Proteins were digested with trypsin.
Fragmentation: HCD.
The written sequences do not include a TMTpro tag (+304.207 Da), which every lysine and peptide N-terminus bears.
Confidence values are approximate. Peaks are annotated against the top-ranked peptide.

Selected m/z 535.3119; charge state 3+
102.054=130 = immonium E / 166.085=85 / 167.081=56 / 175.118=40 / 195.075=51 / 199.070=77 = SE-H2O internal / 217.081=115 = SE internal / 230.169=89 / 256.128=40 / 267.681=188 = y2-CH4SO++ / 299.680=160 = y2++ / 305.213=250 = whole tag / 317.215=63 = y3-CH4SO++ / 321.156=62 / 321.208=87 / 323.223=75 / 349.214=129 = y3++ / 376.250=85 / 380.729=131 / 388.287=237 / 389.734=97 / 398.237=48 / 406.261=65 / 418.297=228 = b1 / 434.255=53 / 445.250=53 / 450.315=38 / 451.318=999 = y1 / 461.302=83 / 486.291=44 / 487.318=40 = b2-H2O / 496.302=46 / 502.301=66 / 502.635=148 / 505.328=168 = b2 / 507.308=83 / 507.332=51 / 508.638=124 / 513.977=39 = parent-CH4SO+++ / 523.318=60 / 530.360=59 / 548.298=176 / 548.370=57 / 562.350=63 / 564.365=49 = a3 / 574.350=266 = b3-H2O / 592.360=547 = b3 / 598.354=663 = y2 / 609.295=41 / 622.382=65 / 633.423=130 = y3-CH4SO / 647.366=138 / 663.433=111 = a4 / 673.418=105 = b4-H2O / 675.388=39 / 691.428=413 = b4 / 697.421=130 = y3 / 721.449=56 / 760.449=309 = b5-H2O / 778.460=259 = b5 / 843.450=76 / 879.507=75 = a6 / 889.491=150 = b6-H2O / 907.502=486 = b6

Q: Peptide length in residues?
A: Residues: 9.

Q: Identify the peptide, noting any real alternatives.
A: ISSVSEVM(ox)K (confidence 0.99)

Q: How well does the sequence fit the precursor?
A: The calculated value is m/z 535.3122, and the resulting error is -0.6 ppm.

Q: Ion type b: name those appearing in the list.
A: b1, b2, b3, b4, b5 and b6.

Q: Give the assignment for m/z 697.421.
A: The peak at m/z 697.421 belongs to y3, i.e. the last 3 residues (VMK), charge 1+.